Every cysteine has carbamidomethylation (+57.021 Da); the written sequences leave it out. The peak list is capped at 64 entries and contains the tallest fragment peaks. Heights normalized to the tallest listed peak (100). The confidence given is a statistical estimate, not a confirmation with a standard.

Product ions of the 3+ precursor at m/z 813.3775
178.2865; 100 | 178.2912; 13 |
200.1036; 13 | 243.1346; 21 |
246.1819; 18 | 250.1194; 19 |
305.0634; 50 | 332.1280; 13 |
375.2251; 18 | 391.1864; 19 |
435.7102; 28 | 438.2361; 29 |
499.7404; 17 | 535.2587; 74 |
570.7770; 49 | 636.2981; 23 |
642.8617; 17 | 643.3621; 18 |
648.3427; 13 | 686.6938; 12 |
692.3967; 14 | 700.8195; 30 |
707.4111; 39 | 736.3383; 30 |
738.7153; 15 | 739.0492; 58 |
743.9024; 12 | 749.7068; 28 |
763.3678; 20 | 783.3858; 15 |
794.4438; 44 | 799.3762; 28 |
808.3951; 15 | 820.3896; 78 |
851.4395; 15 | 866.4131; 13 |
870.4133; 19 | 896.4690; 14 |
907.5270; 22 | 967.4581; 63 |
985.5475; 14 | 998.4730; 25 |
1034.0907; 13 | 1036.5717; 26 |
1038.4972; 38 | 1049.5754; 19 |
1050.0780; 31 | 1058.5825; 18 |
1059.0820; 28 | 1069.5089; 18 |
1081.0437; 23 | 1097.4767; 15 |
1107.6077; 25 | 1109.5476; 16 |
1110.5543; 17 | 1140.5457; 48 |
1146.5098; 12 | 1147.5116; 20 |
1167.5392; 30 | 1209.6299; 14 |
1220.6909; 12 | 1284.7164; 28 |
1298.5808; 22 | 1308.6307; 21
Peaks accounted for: y2 +VK (246.18), y3 +E (375.23), y5 +CI (648.34), y6 +D (763.37), y7 +G (820.39), y8 +F (967.46), y9 +A (1038.50), y10 +E (1167.54), y11 +M (1298.58), b7 (799.38), b8 +A (870.41), b8(2+) (435.71), b9 +Q (998.47), b9(2+) (499.74), b10 +A (1069.51), b10(2+) (535.26), b11 +A (1140.55), b11(2+) (570.78), b12(2+) +M (636.30), b13(2+) +E (700.82), b14(2+) +A (736.34), b21(2+) (1146.51), b7-H2O(2+) (391.19), int(AQ) (200.10), int(IE) (243.13), int(AME) (332.13)
Top candidate: HDVNFSVAQAAMEAFGDCIEVK (high)
Modified residues: only the fixed ones
Calculated mass: 2437.1042 Da
Explained intensity: 46%
Precursor neutral mass: 2437.111 Da
Order not shown by the fragments: H1-V7, C18-I19

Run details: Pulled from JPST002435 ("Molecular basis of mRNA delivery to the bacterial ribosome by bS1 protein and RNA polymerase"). This sample is of Escherichia coli origin. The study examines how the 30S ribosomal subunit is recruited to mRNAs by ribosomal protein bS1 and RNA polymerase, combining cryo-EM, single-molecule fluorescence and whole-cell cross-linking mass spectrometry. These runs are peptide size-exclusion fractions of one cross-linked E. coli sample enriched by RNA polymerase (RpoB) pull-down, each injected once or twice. Conditions of this sample: fraction: peptide SEC fraction 8. Digestion: trypsin. Mass spectrometer: Orbitrap Fusion Lumos. Fragmentation method: HCD.